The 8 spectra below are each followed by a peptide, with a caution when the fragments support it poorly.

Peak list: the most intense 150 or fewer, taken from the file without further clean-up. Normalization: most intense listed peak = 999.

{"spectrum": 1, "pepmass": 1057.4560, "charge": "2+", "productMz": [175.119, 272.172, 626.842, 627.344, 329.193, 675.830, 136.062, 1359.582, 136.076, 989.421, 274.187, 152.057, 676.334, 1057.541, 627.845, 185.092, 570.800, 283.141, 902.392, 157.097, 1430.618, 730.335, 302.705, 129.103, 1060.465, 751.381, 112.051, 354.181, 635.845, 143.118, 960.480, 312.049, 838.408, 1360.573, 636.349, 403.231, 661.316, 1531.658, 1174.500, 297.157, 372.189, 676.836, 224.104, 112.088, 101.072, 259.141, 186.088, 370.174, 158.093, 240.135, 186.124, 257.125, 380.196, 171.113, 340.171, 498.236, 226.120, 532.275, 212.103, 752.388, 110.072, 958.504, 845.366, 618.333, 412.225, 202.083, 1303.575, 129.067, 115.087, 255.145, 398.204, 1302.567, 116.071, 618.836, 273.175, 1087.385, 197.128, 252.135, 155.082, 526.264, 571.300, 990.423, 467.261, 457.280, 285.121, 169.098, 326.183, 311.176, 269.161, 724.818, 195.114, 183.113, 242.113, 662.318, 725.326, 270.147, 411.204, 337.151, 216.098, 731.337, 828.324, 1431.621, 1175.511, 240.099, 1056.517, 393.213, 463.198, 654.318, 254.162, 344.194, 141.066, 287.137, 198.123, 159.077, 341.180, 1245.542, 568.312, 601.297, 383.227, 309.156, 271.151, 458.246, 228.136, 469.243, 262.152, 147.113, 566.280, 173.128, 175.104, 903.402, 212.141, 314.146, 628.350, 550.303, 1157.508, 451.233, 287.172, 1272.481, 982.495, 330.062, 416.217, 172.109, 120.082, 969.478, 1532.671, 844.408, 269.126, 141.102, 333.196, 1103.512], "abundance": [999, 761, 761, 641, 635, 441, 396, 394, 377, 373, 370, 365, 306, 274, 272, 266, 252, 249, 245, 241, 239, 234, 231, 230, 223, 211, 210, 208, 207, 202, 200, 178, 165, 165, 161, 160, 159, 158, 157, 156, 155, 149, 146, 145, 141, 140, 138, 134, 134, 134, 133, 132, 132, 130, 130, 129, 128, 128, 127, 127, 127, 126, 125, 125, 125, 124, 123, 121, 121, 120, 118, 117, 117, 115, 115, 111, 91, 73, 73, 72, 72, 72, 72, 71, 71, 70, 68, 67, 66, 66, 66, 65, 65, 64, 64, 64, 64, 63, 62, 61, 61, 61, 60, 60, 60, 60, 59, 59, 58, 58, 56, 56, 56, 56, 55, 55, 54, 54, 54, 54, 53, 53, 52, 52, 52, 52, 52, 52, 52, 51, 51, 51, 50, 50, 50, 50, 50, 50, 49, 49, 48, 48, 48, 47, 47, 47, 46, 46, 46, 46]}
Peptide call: GIGGSLTAGGANASGDS(+79.97)EEEVR (99%)
Labelled peaks: 175.119 (y1); 1359.582 (y14-H3PO4); 989.421 (y9-H3PO4); 274.187 (y2); 902.392 (y8-H3PO4); 1430.618 (y15-H3PO4); 730.335 (y6-H3PO4); 1060.465 (y10-H3PO4); 354.181 (b5-H2O); 143.118 (a2); 403.231 (y3); 661.316 (y5); 1531.658 (y16-H3PO4); 1174.500 (y11-H3PO4); 372.189 (b5); 112.088 (immonium R-NH3); 186.088 (internal AGG); 158.093 (y1-NH3); 257.125 (internal ANA); 171.113 (b2); 532.275 (y4); 845.366 (y7-H3PO4); 202.083 (internal GGS); 1303.575 (y13-H3PO4 iso1); 1302.567 (y13-H3PO4); 1087.385 (y9); 990.423 (y9-H3PO4 iso1); 467.261 (b6-H2O); 662.318 (y5 iso1); 216.098 (internal ASG); 731.337 (y6-H3PO4 iso1); 828.324 (y6); 1431.621 (y15-H3PO4 iso1); 1175.511 (y11-H3PO4 iso1); 344.194 (a5); 287.137 (internal TAGG); 1245.542 (y12-H3PO4); 568.312 (b7-H2O); 228.136 (b3); 903.402 (y8-H3PO4 iso1); 314.146 (internal GANA); 1272.481 (y11); 1532.671 (y16-H3PO4 iso1)

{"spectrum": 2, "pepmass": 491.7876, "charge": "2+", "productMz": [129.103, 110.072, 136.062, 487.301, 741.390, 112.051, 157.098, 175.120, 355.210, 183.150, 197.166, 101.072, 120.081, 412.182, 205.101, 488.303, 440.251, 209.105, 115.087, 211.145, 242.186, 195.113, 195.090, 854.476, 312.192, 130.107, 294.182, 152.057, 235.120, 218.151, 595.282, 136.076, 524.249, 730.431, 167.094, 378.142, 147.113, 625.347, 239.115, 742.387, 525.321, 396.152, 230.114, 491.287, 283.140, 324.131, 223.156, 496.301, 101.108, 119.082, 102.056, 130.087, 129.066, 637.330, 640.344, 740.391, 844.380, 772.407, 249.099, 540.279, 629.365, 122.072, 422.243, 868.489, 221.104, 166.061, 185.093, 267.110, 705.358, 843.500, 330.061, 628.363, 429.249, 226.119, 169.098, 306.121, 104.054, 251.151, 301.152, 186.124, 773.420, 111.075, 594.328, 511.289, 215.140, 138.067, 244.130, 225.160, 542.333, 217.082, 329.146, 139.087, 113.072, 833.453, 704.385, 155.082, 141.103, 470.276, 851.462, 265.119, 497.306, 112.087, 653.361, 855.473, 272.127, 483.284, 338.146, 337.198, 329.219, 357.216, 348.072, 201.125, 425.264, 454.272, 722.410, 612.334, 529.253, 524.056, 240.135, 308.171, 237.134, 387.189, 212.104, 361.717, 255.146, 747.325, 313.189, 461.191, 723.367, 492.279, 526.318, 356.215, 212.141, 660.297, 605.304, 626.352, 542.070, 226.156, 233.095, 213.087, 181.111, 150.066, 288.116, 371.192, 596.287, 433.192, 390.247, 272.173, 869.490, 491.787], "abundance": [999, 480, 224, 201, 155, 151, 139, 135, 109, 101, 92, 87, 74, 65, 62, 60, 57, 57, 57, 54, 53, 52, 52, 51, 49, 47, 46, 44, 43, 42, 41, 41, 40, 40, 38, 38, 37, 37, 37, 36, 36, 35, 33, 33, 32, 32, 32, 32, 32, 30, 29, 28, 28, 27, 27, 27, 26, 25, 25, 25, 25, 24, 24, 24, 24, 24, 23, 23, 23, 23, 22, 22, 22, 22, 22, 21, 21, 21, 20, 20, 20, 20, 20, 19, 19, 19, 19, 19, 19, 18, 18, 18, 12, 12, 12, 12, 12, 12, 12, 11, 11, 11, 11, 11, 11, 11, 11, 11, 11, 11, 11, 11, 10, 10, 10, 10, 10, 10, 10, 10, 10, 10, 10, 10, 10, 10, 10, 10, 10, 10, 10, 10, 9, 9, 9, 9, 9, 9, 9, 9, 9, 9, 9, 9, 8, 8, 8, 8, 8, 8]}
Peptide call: KITDAVHAK (99%)
Labelled peaks: 129.103 (y1-H2O); 110.072 (immonium H); 741.390 (y7); 355.210 (y3); 440.251 (b4-H2O); 242.186 (b2); 854.476 (y8); 130.107 (y1-H2O iso1); 218.151 (y2); 147.113 (y1); 742.387 (y7 iso1); 525.321 (y5); 101.108 (a1); 130.087 (y1-NH3); 640.344 (y6); 628.363 (b6); 111.075 (immonium H iso1); 511.289 (b5-H2O); 225.160 (b2-NH3); 855.473 (y8 iso1); 337.198 (y3-H2O); 201.125 (y2-NH3); 308.171 (internal AVH); 387.189 (internal TDAV); 356.215 (y3 iso1); 491.787 (parent²⁺)

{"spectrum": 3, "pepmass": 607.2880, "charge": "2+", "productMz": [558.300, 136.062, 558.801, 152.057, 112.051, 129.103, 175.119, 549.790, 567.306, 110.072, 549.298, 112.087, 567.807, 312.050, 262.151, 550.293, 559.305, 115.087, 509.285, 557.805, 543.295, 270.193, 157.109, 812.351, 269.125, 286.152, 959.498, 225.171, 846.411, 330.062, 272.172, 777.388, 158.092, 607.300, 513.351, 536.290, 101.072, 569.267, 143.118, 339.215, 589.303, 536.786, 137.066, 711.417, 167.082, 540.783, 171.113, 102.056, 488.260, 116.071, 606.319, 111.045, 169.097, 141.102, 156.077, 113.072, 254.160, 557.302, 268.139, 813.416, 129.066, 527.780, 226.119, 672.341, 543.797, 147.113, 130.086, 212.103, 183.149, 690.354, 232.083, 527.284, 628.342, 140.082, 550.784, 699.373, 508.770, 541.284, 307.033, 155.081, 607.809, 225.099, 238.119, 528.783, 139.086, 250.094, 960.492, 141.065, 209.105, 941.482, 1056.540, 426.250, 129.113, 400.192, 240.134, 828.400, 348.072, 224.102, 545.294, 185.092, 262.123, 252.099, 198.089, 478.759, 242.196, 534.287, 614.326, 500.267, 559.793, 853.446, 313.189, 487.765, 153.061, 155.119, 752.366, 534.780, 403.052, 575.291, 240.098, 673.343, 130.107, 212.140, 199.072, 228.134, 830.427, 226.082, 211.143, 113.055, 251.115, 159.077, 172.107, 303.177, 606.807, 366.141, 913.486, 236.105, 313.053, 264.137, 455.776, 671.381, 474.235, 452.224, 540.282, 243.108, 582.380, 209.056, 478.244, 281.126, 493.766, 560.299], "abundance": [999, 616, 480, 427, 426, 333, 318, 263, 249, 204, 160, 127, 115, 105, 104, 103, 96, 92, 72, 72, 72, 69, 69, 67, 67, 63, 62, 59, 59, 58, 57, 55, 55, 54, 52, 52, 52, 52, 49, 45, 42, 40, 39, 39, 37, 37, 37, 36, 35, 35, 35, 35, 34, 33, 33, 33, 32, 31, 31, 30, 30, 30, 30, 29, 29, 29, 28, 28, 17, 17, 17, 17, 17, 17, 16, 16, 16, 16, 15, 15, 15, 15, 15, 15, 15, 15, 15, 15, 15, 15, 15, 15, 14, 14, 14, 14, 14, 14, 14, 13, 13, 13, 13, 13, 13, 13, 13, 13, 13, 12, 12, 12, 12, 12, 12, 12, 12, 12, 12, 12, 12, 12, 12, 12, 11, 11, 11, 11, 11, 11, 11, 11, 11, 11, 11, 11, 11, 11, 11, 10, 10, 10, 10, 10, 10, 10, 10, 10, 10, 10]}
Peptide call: RLS(+79.97)STTANQR (95%)
Labelled peaks: 558.300 (parent-H3PO4²⁺); 558.801 (parent-H3PO4²⁺ iso1); 175.119 (y1); 112.087 (immonium R-NH3); 559.305 (parent-H3PO4²⁺ iso2); 270.193 (b2); 157.109 (y1-H2O); 286.152 (y2-NH3); 959.498 (y9-H3PO4); 846.411 (y8-H3PO4); 777.388 (y7); 158.092 (y1-NH3); 101.072 (immonium Q); 339.215 (b3-H3PO4); 589.303 (y5); 488.260 (y4); 813.416 (b8-H3PO4); 672.341 (y6-H2O); 690.354 (y6); 628.342 (b6-H3PO4); 699.373 (b7-H3PO4); 941.482 (b9-H3PO4); 426.250 (b4-H3PO4); 129.113 (a1); 400.192 (y3-NH3); 242.196 (a2); 673.343 (y6-H2O iso1); 303.177 (y2)

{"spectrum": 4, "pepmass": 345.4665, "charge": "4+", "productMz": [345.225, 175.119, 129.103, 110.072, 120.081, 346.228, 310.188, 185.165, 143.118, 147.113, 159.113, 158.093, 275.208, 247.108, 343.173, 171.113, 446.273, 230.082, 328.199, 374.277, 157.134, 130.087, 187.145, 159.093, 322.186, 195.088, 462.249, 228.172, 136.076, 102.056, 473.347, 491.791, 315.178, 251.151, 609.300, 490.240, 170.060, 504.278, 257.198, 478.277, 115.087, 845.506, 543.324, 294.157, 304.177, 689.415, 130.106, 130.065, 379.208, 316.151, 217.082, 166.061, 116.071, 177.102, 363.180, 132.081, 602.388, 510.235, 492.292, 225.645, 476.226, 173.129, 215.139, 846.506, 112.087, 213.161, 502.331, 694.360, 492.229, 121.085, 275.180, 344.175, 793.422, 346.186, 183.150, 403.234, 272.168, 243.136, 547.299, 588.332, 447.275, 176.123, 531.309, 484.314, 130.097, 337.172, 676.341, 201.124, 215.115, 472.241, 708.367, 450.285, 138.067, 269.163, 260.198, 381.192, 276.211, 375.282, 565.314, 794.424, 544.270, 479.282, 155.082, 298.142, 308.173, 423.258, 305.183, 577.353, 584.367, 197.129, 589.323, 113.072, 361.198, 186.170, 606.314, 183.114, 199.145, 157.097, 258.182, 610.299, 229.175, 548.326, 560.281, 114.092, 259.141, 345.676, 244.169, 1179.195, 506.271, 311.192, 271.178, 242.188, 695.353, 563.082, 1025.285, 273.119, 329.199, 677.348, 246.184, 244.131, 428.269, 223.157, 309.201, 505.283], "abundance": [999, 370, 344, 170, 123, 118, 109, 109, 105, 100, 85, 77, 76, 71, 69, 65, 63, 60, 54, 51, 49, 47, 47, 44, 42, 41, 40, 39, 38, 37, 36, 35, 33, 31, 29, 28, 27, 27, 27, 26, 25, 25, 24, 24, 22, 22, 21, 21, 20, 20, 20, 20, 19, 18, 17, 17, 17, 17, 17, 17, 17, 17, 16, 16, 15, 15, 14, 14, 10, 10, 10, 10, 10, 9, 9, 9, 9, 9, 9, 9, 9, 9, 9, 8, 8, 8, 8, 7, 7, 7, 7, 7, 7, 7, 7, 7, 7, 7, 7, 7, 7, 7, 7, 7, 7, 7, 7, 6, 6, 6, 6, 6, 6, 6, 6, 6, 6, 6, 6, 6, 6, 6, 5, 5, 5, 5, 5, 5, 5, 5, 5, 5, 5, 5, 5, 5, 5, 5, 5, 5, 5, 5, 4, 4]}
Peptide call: LVALHGVSEVVKK (99%)
Labelled peaks: 129.103 (y1-H2O); 110.072 (immonium H); 185.165 (a2); 147.113 (y1); 275.208 (y2); 328.199 (y9³⁺); 374.277 (y3); 130.087 (y1-NH3); 322.186 (internal ALH); 102.056 (immonium E); 473.347 (y4); 491.791 (y9²⁺); 257.198 (y2-H2O); 845.506 (y8); 294.157 (internal HGV); 689.415 (y6); 379.208 (internal ALHG); 316.151 (internal VSE); 602.388 (y5); 492.292 (y9²⁺ iso1); 846.506 (y8 iso1); 213.161 (b2); 276.211 (y2 iso1); 375.282 (y3 iso1); 298.142 (internal VSE-H2O); 308.173 (internal LHG); 423.258 (y8²⁺); 584.367 (y5-H2O); 186.170 (a2 iso1); 258.182 (y2-NH3); 548.326 (y10²⁺); 244.131 (internal GVS)

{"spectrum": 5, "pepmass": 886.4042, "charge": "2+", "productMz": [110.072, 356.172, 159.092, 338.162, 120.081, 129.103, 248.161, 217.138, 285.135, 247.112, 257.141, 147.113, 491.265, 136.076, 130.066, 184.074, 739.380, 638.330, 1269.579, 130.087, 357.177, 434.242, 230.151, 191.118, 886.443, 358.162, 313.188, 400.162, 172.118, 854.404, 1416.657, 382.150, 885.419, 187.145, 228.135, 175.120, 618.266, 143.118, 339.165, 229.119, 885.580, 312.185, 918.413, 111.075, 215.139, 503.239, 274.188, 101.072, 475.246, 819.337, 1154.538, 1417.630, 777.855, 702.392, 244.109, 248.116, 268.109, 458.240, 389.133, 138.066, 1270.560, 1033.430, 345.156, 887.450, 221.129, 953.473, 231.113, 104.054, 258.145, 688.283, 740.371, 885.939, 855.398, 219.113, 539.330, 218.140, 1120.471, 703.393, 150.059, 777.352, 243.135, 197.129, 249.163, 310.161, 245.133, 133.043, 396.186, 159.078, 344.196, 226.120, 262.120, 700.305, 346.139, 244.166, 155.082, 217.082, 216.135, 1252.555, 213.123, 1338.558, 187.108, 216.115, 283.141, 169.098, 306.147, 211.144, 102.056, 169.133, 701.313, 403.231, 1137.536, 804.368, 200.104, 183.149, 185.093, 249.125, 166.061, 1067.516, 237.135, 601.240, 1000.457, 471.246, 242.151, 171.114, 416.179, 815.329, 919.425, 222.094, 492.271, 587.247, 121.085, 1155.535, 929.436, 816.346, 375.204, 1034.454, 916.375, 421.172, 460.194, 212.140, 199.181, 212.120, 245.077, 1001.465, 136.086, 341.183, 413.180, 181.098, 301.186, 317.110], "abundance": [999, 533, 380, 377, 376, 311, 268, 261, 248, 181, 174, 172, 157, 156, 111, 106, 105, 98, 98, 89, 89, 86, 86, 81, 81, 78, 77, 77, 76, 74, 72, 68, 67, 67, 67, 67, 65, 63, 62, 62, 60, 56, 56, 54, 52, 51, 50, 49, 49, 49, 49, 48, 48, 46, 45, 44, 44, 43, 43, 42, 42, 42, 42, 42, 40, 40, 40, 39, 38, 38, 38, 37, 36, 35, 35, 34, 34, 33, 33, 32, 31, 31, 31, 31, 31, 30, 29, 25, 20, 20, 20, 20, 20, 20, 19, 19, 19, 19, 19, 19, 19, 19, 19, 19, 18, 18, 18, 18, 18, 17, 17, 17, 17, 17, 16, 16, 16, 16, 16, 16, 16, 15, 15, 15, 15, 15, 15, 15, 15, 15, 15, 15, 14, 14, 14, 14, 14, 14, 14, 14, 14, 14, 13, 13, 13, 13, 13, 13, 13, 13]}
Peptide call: AFHFDSNVDTFGWTK (99%)
Labelled peaks: 110.072 (immonium H); 356.172 (b3); 159.092 (immonium W); 338.162 (b3-H2O); 120.081 (immonium F); 129.103 (y1-H2O); 248.161 (y2); 285.135 (internal FH); 257.141 (internal FH-CO); 147.113 (y1); 491.265 (y4); 739.380 (y6); 638.330 (y5); 1269.579 (y11); 130.087 (y1-NH3); 357.177 (b3 iso1); 434.242 (y3); 230.151 (y2-H2O); 191.118 (a2); 400.162 (internal HFD); 854.404 (y7); 1416.657 (y12); 618.266 (b5); 339.165 (b3-H2O iso1); 918.413 (b8); 111.075 (immonium H iso1); 503.239 (b4); 475.246 (a4); 819.337 (b7); 1154.538 (y10); 777.855 (y13²⁺ iso1); 244.109 (internal GW); 1033.430 (b9); 345.156 (internal GWT); 221.129 (internal TF-CO); 953.473 (y8); 231.113 (internal TF-H2O); 258.145 (internal FH-CO iso1); 219.113 (b2); 777.352 (y13²⁺); 249.163 (y2 iso1); 700.305 (y12-NH3²⁺); 217.082 (internal DT); 1252.555 (y11-NH3); 1338.558 (b12); 216.115 (internal GW-CO); 306.147 (internal TFG); 1137.536 (y10-NH3); 249.125 (internal TF); 1067.516 (y9); 416.179 (internal DSNV); 492.271 (y4 iso1); 121.085 (immonium F iso1); 1155.535 (y10 iso1); 421.172 (internal DTFG); 317.110 (internal DSN)

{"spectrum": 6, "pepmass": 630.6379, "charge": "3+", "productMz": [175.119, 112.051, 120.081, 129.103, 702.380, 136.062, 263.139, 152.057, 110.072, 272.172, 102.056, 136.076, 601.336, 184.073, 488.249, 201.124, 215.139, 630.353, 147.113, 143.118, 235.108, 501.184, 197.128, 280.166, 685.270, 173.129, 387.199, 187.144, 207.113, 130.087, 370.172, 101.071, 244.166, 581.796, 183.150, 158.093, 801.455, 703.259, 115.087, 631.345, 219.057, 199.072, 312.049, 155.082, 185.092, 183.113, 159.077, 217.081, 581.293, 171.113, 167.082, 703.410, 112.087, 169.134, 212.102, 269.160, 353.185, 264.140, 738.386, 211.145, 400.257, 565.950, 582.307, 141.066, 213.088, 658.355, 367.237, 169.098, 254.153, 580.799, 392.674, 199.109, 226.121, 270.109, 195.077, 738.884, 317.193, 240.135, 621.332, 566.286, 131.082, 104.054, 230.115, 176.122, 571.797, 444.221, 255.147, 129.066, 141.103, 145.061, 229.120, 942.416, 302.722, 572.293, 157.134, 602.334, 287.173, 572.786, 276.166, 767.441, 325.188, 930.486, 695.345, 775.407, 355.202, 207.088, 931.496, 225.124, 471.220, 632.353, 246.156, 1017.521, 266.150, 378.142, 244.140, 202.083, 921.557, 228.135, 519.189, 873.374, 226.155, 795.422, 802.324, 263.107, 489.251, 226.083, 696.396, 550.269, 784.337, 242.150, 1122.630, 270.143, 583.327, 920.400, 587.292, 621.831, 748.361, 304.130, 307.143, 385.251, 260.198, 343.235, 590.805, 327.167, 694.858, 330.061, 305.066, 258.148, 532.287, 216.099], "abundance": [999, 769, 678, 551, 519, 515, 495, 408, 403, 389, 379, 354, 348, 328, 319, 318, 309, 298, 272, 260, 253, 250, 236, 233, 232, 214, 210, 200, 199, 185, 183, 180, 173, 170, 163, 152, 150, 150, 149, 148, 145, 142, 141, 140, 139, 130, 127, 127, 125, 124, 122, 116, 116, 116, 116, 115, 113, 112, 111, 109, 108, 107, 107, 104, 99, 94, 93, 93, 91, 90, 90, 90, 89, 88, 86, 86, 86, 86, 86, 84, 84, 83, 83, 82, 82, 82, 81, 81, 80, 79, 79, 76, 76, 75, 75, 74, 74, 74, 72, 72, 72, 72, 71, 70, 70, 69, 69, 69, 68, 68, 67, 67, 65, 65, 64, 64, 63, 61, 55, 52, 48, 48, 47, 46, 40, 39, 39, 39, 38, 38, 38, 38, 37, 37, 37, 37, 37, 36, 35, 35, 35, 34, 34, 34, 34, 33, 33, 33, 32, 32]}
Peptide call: HS(+79.97)ITPSVASEVTITPDR (70%); else HSIT(+79.97)PSVASEVTITPDR (25%)
The doubt is over which residue is modified.
Labelled peaks (top candidate): 175.119 (y1); 702.380 (y6); 110.072 (immonium H); 102.056 (immonium E); 601.336 (y5); 488.249 (y4); 501.184 (b4-H2O); 685.270 (b6-H2O); 387.199 (y3); 370.172 (y3-NH3); 158.093 (y1-NH3); 801.455 (y7); 112.087 (immonium R-NH3); 392.674 (b7-H2O²⁺); 240.135 (internal SVA-H2O); 176.122 (y1 iso1); 942.416 (b9-H2O); 602.334 (y5 iso1); 930.486 (y8); 775.407 (b8-H3PO4); 207.088 (b2-H3PO4); 931.496 (y8 iso1); 471.220 (y4-NH3); 1017.521 (y9); 519.189 (b4); 873.374 (b8); 489.251 (y4 iso1); 784.337 (b7-H2O); 583.327 (y5-H2O); 305.066 (b2); 258.148 (internal SVA)

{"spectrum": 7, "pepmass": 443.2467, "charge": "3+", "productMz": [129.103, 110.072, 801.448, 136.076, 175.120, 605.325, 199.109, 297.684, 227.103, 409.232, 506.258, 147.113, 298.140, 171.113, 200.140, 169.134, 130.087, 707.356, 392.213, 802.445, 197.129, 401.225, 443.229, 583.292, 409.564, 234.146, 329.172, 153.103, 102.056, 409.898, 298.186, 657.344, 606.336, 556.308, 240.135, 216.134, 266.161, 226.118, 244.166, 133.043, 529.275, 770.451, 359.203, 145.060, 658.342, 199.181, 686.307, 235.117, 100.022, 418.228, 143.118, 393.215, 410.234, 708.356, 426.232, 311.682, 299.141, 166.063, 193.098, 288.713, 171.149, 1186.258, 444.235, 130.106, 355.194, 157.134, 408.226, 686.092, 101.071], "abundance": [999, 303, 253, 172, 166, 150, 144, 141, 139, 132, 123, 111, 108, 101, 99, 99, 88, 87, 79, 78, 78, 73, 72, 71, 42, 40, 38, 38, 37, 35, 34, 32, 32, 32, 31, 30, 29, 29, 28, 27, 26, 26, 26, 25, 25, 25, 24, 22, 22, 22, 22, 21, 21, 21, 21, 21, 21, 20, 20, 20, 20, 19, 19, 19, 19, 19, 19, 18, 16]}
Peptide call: TPEAKPVVNGTSK (99%)
Labelled peaks: 129.103 (y1-H2O); 801.448 (y8); 605.325 (y6); 199.109 (b2); 506.258 (y5); 147.113 (y1); 298.140 (internal PEA); 171.113 (a2); 130.087 (y1-NH3); 392.213 (y4); 802.445 (y8 iso1); 401.225 (y8²⁺); 409.564 (y12³⁺); 234.146 (y2); 102.056 (immonium E); 409.898 (y12³⁺ iso1); 606.336 (b6-H2O); 556.308 (y11-H2O²⁺); 216.134 (y2-H2O); 393.215 (y4 iso1); 410.234 (y12³⁺ iso2); 426.232 (internal PEAK); 299.141 (internal PEA iso1); 130.106 (y1-H2O iso1)

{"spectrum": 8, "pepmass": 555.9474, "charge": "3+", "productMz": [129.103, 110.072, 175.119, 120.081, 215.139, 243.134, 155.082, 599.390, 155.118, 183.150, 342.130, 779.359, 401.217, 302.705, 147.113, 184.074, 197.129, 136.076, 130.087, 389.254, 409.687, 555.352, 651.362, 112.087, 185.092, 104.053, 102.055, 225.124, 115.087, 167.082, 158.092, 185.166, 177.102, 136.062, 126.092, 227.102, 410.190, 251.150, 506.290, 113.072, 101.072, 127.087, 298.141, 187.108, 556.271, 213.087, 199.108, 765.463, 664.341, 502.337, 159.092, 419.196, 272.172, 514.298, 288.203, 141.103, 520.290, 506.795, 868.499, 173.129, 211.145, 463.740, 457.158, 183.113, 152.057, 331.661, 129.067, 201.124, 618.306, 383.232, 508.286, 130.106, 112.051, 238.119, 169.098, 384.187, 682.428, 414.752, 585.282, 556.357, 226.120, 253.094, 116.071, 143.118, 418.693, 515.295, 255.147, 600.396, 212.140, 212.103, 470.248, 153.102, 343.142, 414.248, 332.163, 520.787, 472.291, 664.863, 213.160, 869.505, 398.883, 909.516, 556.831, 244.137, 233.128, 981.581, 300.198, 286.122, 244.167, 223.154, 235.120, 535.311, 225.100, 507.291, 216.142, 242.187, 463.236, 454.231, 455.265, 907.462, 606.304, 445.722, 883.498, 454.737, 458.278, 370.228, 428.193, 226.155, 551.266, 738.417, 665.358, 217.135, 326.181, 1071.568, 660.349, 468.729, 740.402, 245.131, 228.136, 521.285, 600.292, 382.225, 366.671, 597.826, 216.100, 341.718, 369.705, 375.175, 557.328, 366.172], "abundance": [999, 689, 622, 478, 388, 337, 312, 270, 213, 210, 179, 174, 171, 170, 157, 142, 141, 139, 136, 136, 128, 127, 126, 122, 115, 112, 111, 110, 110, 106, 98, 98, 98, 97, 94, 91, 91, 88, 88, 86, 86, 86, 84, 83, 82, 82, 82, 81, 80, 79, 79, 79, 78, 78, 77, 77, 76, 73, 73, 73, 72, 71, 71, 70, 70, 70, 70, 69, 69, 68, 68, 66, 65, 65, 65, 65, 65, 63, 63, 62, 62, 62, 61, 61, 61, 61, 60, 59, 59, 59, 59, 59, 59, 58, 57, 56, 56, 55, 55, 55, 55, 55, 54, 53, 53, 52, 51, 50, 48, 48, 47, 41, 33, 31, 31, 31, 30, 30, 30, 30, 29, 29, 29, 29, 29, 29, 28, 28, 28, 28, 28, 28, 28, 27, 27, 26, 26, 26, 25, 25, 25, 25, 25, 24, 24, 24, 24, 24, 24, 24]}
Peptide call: ELIPGMGSTT(+79.97)PITIR (50%); else ELIPGMGS(+79.97)TTPITIR (40%); else ELIPGMGST(+79.97)TPITIR (10%)
The doubt is over which residue is modified.
Labelled peaks (top candidate): 175.119 (y1); 215.139 (a2); 243.134 (b2); 599.390 (y5); 389.254 (y3); 112.087 (immonium R-NH3); 104.053 (immonium M); 102.055 (a1); 225.124 (b2-H2O); 158.092 (y1-NH3); 502.337 (y4); 288.203 (y2); 682.428 (y6-H3PO4); 600.396 (y5 iso1); 343.142 (internal PGMG); 244.137 (b2 iso1); 300.198 (y5²⁺); 286.122 (internal PGM); 216.142 (a2 iso1); 341.718 (y6-H3PO4²⁺)

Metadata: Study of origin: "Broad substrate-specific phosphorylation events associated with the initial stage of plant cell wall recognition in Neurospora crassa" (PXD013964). The biological source of the sample is Neurospora crassa. Proteolytic enzyme: trypsin. Mass spectrometer used: Q Exactive.